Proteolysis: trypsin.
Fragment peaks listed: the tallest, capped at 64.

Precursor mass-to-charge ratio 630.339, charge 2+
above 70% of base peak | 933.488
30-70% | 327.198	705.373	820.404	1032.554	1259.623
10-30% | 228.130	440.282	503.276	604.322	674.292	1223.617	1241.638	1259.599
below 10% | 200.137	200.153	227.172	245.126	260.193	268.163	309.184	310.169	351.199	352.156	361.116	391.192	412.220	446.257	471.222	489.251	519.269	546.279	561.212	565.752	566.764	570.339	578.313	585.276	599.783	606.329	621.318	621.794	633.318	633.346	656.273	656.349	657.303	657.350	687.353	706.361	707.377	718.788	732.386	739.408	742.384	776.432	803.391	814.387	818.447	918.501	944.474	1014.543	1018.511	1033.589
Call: NLVLDTTGADIK
Conf.: 0.99
Modified residues: none | Molecular formula: C54H94N14O20 | Intensity explained: 54% | Cleavages seen: 8 of 11 | Measured neutral mass: 1258.663 Da
Fragment annotation: y2 (260.19); y4 (446.26); y5 (503.28); y6 (604.32); y7 (705.37); y8 (820.40); y9 (933.49); y10 (1032.55); b2 (228.13); b3 (327.20); b4 (440.28); b6 (656.35); y7-H2O (687.35); y10-H2O (1014.54); b3-H2O (309.18); b3-NH3 (310.17); b7-H2O (739.41); a2 (200.14)